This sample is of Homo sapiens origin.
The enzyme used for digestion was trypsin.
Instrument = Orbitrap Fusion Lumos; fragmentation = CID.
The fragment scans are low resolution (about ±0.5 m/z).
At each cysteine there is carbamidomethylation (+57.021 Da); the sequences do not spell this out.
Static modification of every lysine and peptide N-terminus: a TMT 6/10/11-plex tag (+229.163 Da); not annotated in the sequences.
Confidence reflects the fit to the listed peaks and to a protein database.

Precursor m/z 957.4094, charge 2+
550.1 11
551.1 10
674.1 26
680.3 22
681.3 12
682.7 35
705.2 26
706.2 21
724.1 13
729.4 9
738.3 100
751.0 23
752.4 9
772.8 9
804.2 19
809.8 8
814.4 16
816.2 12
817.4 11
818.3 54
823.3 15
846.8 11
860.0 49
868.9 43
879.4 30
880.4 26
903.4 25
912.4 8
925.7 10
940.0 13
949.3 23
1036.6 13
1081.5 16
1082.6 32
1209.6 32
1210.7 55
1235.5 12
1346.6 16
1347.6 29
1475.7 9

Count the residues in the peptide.
The peptide is 14 residues long.

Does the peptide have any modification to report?
None to report.

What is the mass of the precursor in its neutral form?
1912.804 Da, found by subtracting 1.00728 from the m/z and multiplying the difference by 2.

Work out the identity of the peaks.
y5 (705.2); y11^2 (682.7); b4 (680.3); b6 +AQ (879.4); b8 +AM (1081.5); b9 +Q (1209.6); b10 +H (1346.6); b11^2 +Q (738.3); b12^2 +C (818.3); b13^2 +T (868.9); y4-H2O (550.1); y6-NH3 (816.2); y13-H2O^2 (752.4); b4+i (681.3)

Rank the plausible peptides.
YSAEAQAMQHQCTC
P(correct): 0.99

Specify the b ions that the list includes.
b4, b6, b8, b9, b10, b11, b12 and b13.

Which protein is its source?
Mucin-5B (MUC5B, Q9HC84), residues 5691 to 5704.

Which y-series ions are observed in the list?
y5 and y11.